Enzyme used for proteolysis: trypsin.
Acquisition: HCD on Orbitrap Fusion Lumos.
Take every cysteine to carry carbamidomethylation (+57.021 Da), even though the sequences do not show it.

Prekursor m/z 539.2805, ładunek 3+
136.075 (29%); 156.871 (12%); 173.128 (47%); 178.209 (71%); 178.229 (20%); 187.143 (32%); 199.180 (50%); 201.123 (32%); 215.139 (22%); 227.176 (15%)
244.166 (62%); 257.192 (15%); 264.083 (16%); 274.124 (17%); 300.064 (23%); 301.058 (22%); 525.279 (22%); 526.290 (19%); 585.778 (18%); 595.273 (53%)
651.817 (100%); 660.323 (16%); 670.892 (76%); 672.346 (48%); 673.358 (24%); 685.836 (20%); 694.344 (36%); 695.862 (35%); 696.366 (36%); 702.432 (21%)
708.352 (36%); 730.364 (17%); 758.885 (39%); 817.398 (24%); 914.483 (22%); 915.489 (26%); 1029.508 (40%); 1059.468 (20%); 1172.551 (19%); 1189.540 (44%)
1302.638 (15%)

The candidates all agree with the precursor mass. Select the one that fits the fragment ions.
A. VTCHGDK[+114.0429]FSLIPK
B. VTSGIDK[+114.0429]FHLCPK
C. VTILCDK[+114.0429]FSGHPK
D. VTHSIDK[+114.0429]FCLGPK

Best fit: C

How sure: very high, 99%
Explained peaks: 651.82 [y10²⁺]; 244.17 [y2]; 595.27 [y9²⁺]; 199.18 [int IL-CO]; 672.35 [y6]; 173.13 [a2]; 1189.54 [y9]; 1029.51 [y8]; 758.89 [y12²⁺]; 708.35 [y11²⁺]; 201.12 [b2]; 187.14 [int TI-CO]; 525.28 [y5]; 215.14 [int TI]; 914.48 [y7]; 274.12 [int LC]; 227.18 [int IL]; 1302.64 [y10]